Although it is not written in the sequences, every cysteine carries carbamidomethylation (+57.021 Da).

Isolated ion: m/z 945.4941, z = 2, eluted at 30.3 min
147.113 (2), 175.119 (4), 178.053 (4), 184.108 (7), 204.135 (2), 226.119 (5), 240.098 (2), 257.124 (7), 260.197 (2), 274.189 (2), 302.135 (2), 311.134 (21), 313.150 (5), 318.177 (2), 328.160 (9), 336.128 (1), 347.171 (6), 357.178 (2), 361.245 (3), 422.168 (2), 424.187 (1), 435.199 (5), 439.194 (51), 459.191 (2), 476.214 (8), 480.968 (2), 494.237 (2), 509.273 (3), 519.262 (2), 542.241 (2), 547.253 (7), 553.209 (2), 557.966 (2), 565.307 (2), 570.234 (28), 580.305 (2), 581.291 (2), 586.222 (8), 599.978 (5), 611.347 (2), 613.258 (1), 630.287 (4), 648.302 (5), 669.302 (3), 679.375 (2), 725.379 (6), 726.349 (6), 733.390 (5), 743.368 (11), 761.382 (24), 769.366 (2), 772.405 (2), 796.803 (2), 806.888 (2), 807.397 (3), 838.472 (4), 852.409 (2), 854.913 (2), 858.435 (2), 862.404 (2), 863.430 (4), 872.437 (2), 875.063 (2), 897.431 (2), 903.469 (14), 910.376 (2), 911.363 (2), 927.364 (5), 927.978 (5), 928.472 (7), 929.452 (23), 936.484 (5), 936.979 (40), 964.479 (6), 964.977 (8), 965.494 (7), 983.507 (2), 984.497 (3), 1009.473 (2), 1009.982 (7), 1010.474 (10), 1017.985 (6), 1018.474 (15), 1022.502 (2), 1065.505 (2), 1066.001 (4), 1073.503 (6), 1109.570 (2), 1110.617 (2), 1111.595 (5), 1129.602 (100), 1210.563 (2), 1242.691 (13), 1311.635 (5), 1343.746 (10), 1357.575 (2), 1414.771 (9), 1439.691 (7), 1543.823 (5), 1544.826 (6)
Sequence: W(+31.99)KEATIPGHLNSYTIK (90%)
Modified residues: dioxidation on W1
Chemical formula: C86H132N22O26
Precursor mass error: +2.8 ppm
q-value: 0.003
Measured neutral mass: 1888.974 Da
Order not fixed by the main ion series: W1-K2, G8-H9, S12-Y13
Ion assignments:
mz,ion
147.11,y1
260.20,y2
361.25,y3
611.35,y5
725.38,y6
838.47,y7
1129.60,y10
565.31,y10 2+
1242.69,y11
1343.75,y12
1414.77,y13
1543.82,y14
772.41,y14 2+
347.17,b2
476.21,b3
547.25,b4
648.30,b5
761.38,b6
858.44,b7
872.44,b15 2+
1111.60,y10-H2O
459.19,b3-NH3
630.29,b5-H2O
743.37,b6-H2O
897.43,b8-H2O
806.89,b14-H2O 2+
807.40,b14-NH3 2+
863.43,b15-H2O 2+
733.39,a6
936.48,precursor-H2O 2+
936.98,precursor-NH3 2+
302.14,internal EAT
1544.83,y14 M+1

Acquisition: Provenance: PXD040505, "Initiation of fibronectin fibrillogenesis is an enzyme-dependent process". The sample derives from Homo sapiens. Proteolytic enzyme: trypsin. Precursors were fragmented using HCD.